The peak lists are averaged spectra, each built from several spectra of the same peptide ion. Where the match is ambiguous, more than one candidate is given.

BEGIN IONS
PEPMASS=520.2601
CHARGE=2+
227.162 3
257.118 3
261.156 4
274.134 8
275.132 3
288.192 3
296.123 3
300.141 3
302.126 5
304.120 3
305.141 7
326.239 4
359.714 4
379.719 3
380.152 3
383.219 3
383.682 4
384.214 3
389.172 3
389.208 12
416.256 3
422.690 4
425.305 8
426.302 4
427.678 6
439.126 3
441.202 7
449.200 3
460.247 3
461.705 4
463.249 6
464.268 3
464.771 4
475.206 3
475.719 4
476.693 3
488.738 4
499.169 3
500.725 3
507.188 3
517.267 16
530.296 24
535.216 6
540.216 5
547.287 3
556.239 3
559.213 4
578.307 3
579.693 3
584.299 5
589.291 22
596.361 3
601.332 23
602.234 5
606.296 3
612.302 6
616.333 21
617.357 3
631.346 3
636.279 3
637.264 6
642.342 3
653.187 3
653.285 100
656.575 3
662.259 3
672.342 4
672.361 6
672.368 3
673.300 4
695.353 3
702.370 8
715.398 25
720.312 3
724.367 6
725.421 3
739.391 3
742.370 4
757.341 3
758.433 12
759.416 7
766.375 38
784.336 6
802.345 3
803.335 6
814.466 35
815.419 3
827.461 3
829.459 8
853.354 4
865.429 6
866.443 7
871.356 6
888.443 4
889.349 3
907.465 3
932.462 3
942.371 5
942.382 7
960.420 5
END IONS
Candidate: SSVLPDM[Oxidation]FK
ID confidence: confident
Calculated mass: 1038.5056 Da | Bonds covered: 5 of 8
Identified fragments: 441.202: y3 | 556.239: y4 | 653.285: y5 | 766.375: y6 | 383.682: y6 2+ | 865.429: y7 | 274.134: b3 | 589.291: y5-CH4SO | 636.279: y5-NH3 | 702.370: y6-CH4SO

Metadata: The sample derives from Zea mays. Fragmentation | CID.